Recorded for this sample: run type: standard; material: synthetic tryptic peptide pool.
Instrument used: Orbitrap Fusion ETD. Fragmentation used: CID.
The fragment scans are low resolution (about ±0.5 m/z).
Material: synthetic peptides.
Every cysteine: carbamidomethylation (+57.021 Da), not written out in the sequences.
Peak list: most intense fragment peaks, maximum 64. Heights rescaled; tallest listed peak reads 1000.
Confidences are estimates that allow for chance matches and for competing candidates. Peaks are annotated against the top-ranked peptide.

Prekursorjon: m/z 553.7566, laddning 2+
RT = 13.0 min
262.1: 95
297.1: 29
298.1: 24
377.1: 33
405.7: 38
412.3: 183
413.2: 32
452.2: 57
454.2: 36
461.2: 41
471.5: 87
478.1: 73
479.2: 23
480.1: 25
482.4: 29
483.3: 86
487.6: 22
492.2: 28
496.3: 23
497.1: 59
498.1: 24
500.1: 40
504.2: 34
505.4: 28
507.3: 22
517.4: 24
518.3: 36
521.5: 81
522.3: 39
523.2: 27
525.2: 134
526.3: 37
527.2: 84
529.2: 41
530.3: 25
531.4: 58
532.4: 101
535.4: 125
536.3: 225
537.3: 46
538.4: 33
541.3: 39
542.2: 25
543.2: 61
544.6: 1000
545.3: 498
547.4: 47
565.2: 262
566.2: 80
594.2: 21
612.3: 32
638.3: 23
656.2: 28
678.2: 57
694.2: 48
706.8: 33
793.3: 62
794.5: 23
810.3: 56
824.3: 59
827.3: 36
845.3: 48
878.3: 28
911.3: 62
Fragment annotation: y2 at 262.1 | b3-NH3 at 297.1 | y3 at 377.1 | y4 at 478.1 | y4 isotope at 479.2 | b5-NH3 at 525.2 | b5-NH3 isotope at 526.3 | b5 at 542.2 | parent-H2O++ at 544.6 | y5 at 565.2 | y5 isotope at 566.2 | b6-NH3 at 612.3 | y6 at 678.2 | y7 at 793.3 | y7 isotope at 794.5 | b8-H2O at 827.3 | b8 at 845.3
Interpretation: QGQDLSTDSR
Certainty: 99%
Modified residues: none
Formula: C42H71N15O20
Mass error: -1.2 ppm
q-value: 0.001
Cleavage: one end was not made by the enzyme
Residues the ladder does not order: Q1-Q3, S9-R10